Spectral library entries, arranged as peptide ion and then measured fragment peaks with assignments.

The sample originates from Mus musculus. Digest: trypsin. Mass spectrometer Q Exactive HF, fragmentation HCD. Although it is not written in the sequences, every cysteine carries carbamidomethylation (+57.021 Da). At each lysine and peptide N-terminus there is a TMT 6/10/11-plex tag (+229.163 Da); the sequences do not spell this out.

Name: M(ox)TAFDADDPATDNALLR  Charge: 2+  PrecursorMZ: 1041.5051
120.081,1.9 imm(F)
141.102,2.1 int(PA-CO)
156.113,3.1
158.092,5.8 y1-NH3
169.097,2.4 int(PA)
173.150,3.5
175.119,32.6 y1
176.160,2.2
183.150,2.4
186.088,2.0 int(NA)
186.153,3.1
188.160,2.6
195.088,3.9
199.181,2.2
201.172,1.8
202.175,2.1
203.183,1.9
229.167,1.9
230.078,2.0 int(DN)
230.170,41.3 intact tag
230.176,1.9
248.181,2.5
252.134,2.7 int(PAT-H2O)
260.205,2.2
270.145,3.5 int(PAT)
271.176,7.0 y2-NH3
282.145,2.0
285.212,9.7
288.203,4.2 y2
292.194,4.3
294.181,3.4
299.172,4.4 int(NAL)
301.114,3.6 int(DNA)
301.429,4.2
304.219,2.6
312.192,2.1
313.207,15.6
331.125,2.3 int(TDN)
360.244,4.7
367.162,2.6
370.229,3.6
377.205,6.1 b1
384.260,2.2 y3-NH3
385.172,6.4 int(DPAT)
386.260,6.0
401.287,2.9 y3
402.163,2.4 int(ATDN)
414.255,13.3 b2-CH4SO
432.229,5.9
441.267,2.8
457.297,7.4
472.324,5.5 y4
478.254,1.9 b2
482.188,3.4
485.292,15.4 b3-CH4SO
499.214,3.3 int(PATDN)
531.298,3.9
542.257,2.5
549.291,2.7 b3
553.225,3.4
569.340,6.1 y5-NH3
570.252,7.4 int(PATDNA)
578.351,2.9
586.367,52.2 y5
602.335,15.1
604.366,5.2
608.283,6.0
632.361,6.5 b4-CH4SO
638.315,1.1
655.341,2.3
666.309,2.3
683.337,1.8
684.368,1.1 y6-NH3
701.403,15.6
747.388,27.4 b5-CH4SO
802.443,1.9 y7
811.386,2.2 b5
818.426,2.8 b6-CH4SO
873.479,2.1 y8
926.506,4.3
933.452,13.7 b7-CH4SO
952.523,3.9 y9-H2O
953.505,4.8 y9-NH3
968.515,1.8
970.532,100.0 y9
976.495,1.1
1009.506,2.8 parent-CH4SO++
1030.467,2.7
1048.479,27.2 b8-CH4SO
1085.561,9.6 y10
1112.478,2.8 b8
1200.587,1.7 y11
1271.623,8.3 y12
1386.648,2.2 y13
1432.644,1.8 b12-CH4SO
1437.590,2.5
1604.751,4.8 y15
1859.880,1.8
1860.878,2.5
1863.886,2.7
P(correct): 0.99

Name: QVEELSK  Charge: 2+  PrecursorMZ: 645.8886
134.993,1.0
155.126,2.1
158.136,1.1
173.150,8.2
175.119,3.2
175.156,4.1
176.160,10.9
176.166,1.1
186.153,6.5
188.160,9.9
188.166,1.2
201.123,2.6 int(LS)
204.110,1.2
221.096,3.0
229.119,2.9 int(VE)
229.167,1.1
230.163,1.0
230.171,100.0 intact tag
230.177,9.5
247.197,9.3
247.204,1.1
248.181,17.1
248.187,1.0
259.093,2.6 int(EE)
301.422,5.3
301.432,2.4
305.182,2.2
313.244,2.4
317.202,1.1
330.233,22.0 a1
331.218,2.3
345.197,2.4
350.195,2.5
358.161,4.0 int(VEE)
358.228,52.0 b1
376.275,21.2 y1
382.166,1.7
429.302,9.5 a2
457.297,16.8 b2
463.308,23.4 y2
475.345,2.1
558.347,4.7 a3
576.393,17.7 y3
586.340,23.2 b3
588.429,1.2
606.330,1.2
685.482,2.4
687.388,8.9 a4
687.424,2.2 y4-H2O
705.436,10.9 y4
715.384,29.0 b4
725.530,1.8
725.564,1.1
800.472,4.6 a5
816.469,3.4 y5-H2O
828.469,11.3 b5
834.478,13.4 y5
887.504,1.3 a6
915.498,5.7 b6
933.510,1.9
933.550,11.3 y6
1061.604,5.2
1115.620,2.7
1116.623,3.1
1118.628,3.0
1132.644,11.4
1133.641,15.5
1136.649,11.4
P(correct): 0.99